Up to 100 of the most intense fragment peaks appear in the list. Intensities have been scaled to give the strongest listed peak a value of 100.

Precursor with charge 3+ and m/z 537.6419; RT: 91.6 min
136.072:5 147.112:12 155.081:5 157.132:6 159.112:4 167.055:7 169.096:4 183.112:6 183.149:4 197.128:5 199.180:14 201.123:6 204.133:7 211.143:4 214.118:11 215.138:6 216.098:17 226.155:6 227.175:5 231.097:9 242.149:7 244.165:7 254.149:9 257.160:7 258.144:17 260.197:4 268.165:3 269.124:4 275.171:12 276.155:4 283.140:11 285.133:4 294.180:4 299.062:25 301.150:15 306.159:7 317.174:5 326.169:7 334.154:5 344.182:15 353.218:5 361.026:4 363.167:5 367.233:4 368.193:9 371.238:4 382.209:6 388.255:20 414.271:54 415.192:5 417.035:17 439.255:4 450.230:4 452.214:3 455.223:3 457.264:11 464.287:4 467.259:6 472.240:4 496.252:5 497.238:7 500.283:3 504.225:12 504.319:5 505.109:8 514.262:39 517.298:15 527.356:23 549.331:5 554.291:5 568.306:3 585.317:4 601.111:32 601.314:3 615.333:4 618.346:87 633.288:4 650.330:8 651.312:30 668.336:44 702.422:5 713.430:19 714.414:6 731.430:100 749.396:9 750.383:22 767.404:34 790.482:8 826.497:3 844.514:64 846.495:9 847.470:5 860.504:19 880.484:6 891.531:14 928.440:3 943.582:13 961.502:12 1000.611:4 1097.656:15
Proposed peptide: VNSVNPGVILTELQK [99%]
PTMs: none
Chemical formula: C71H123N19O23
Monoisotopic mass: 1609.9039 Da
Backbone bonds with an ion: 12 of 14
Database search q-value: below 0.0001
From protein: Ketoreductase domain-containing protein (g.18729, A0A1B6GU46)
Ion assignments:
m/z 147.112: y(1)
m/z 275.171: y(2)
m/z 388.255: y(3)
m/z 517.298: y(4)
m/z 618.346: y(5)
m/z 731.430: y(6)
m/z 844.514: y(7)
m/z 943.582: y(8)
m/z 1000.611: y(9)
m/z 1097.656: y(10)
m/z 549.331: y(10)^2+
m/z 214.118: b(2)
m/z 301.150: b(3)
m/z 514.262: b(5)
m/z 668.336: b(7)
m/z 767.404: b(8)
m/z 880.484: b(9)
m/z 257.160: y(2)-H2O
m/z 258.144: y(2)-NH3
m/z 601.314: y(5)-NH3
m/z 826.497: y(7)-H2O
m/z 283.140: b(3)-H2O
m/z 382.209: b(4)-H2O
m/z 496.252: b(5)-H2O
m/z 497.238: b(5)-NH3
m/z 650.330: b(7)-H2O
m/z 651.312: b(7)-NH3
m/z 749.396: b(8)-H2O
m/z 750.383: b(8)-NH3
m/z 155.081: PG internal
m/z 197.128: LT-H2O internal
m/z 199.180: IL-CO internal
m/z 215.138: LT internal
m/z 227.175: IL internal
m/z 231.097: TE internal
m/z 242.149: LQ internal
m/z 254.149: PGV internal
m/z 269.124: NPG internal
m/z 326.169: LTE-H2O internal
m/z 344.182: LTE internal
m/z 367.233: PGVI internal
m/z 368.193: VNPG internal
m/z 415.192: NSVN internal
m/z 457.264: ILTE internal
m/z 472.240: TELQ internal

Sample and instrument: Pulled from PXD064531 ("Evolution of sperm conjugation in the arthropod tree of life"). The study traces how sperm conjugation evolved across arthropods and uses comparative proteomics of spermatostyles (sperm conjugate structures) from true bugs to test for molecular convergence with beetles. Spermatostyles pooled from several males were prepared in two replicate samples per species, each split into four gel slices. Sample details: organism: Cuerna striata; material: spermatostyles (pooled from several males); extract: SDS-PAGE gel slice, in-gel tryptic digest; fraction: gel slice 4. Cleaved with trypsin. Recorded on Orbitrap Fusion Lumos.